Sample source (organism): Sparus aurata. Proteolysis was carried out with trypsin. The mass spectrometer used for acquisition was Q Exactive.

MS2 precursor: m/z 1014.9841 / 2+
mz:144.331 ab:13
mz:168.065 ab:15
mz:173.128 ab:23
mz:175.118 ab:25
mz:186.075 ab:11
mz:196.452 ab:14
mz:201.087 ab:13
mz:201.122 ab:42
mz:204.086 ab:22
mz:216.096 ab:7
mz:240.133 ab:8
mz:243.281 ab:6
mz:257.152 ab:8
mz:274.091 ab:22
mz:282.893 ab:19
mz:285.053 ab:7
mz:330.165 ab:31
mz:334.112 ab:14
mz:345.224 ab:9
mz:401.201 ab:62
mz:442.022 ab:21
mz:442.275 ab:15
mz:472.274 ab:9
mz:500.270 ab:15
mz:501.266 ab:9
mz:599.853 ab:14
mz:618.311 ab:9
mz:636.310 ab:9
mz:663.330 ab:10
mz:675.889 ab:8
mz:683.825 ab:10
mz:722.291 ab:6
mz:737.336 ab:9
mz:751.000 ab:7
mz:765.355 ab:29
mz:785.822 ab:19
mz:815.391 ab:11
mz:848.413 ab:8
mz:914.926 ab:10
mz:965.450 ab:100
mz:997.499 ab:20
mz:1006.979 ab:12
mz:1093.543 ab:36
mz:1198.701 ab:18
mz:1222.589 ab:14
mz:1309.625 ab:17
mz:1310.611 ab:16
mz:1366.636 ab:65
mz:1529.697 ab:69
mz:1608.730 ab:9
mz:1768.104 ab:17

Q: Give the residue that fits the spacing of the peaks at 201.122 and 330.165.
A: Observed difference: 129.043. Matching residue: glutamate (E). Residue mass: 129.043.

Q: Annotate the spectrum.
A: [(175.118, "y1"), (636.310, "y6"), (965.450, "y9"), (1093.543, "y10"), (1222.589, "y11"), (1309.625, "y12"), (1366.636, "y13"), (683.825, "y13++"), (1529.697, "y14"), (765.355, "y14++"), (914.926, "y17++"), (201.122, "b2"), (330.165, "b3"), (401.201, "b4"), (500.270, "b5"), (663.330, "b6"), (173.128, "a2"), (472.274, "a5"), (201.087, "internal EA")]

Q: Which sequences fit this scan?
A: SLEAVYGSEKPTMTSAAMR 0.90

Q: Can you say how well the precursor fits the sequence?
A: Referenced to the computed m/z of 1014.9901, the error is -5.9 ppm.